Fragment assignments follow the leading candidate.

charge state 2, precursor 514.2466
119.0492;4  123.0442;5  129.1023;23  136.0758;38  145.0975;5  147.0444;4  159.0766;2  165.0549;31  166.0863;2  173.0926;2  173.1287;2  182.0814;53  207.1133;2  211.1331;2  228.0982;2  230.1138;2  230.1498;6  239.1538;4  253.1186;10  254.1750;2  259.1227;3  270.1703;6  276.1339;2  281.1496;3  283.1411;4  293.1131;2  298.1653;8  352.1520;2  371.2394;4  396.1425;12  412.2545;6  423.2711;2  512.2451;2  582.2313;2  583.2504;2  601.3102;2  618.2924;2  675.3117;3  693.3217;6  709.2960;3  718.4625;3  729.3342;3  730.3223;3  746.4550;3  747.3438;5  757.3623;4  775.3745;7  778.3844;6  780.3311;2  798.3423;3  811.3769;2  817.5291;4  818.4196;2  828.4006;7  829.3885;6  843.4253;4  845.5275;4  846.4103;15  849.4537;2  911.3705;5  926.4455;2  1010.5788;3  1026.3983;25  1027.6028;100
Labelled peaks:
y1	182.0814
y2	253.1186
y7	798.3423
y8	926.4455
b2	230.1498
b5	601.3102
b7	775.3745
b8	846.4103
y7-H2O	780.3311
b7-H2O	757.3623
b8-H2O	828.4006
b8-NH3	829.3885
a8	818.4196
Y immonium	136.0758
Candidate peptides:
  TKQGWSSAY (very high)
Modifications: none | Chemical formula: C46H66N12O15 | Share of listed intensity explained: 31% | Bonds covered: 5 of 8 | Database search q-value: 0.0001 | Precursor neutral mass: 1026.479 Da | Residues the ladder does not order: Q3-W5

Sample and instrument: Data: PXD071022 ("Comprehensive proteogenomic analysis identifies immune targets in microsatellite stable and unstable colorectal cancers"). organism=Homo sapiens. Recorded for this sample: material: primary tumor tissue (colon); clinical group: colorectal adenocarcinoma; extract: HLA class I peptides (W6/32 immunoprecipitation). The peptides under study were measured in the absence of a protease digestion step. Source instrument: Orbitrap Ascend.